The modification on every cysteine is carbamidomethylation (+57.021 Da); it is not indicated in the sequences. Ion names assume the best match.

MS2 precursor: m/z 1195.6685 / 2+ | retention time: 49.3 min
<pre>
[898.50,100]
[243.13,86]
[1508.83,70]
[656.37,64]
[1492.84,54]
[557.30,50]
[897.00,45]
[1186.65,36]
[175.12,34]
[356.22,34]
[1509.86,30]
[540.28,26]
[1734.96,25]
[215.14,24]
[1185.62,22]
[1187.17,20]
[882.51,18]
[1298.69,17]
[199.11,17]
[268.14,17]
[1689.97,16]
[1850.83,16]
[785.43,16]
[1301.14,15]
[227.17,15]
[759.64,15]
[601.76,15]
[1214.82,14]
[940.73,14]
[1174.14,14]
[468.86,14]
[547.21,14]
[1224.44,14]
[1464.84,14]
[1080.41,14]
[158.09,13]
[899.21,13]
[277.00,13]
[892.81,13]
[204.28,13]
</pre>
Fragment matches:
  175.12 y1 +R
  557.30 y5
  656.37 y6 +V
  898.50 y8 +LE
  1185.62 y11 +TAD
  1298.69 y12 +I
  1508.83 y14 +PL
  897.00 y16++ +QR
  243.13 b2 +EL
  356.22 b3 +L
  882.51 b7
  1492.84 b13
  1734.96 b15 +LE
  158.09 y1-NH3
  540.28 y5-NH3
  215.14 a2
  1464.84 a13
  1186.65 p-H2O++
  1187.17 p-NH3++
  199.11 internal PT
  227.17 internal LL
Candidate: ELLLEQRPLITADLEVPSPTR
P(correct): 0.99
Calculated monoisotopic mass: 2389.3217 Da; Measured neutral mass: 2389.322 Da; Residues the ladder does not order: E1-L2, L4-E5, Q6-R7, P8-L9, T11-D13, L14-E15, P17-T20

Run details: The technique used to fragment the peptides was HCD. No biological sample was used; the peptides were synthesised.